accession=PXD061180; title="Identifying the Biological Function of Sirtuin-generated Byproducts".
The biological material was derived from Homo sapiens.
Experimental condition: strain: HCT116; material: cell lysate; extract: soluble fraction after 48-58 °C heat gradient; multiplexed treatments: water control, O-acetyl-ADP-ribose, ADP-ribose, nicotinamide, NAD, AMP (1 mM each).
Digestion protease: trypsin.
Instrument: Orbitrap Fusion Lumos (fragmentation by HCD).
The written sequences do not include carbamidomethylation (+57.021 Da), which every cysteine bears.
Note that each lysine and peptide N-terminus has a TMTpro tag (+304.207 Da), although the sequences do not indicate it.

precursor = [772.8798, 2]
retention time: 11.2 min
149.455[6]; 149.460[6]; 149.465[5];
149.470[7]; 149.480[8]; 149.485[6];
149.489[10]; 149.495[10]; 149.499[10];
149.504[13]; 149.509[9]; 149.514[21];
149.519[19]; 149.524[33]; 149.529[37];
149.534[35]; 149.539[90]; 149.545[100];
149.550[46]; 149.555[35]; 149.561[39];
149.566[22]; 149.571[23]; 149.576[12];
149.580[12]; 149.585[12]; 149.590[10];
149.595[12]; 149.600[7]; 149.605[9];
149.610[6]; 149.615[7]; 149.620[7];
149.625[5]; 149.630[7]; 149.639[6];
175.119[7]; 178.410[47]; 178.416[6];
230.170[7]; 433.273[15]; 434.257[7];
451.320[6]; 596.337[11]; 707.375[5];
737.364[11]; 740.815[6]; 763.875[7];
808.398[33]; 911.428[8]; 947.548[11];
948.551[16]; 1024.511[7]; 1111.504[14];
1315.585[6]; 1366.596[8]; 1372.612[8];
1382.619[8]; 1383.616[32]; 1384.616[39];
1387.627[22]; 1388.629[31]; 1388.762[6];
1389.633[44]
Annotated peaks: 175.12 y1, 434.26 b1, 737.36 b4, 763.88 p-H2O 2+, 808.40 y7, 911.43 b6, 1024.51 b7, 1111.50 y10
ID: ETSDSSLVCSR (prob. 0.90)
Precursor error: -1.4 ppm | Share of listed intensity explained: 8% | Bonds covered: 5 of 10 | Species: Homo sapiens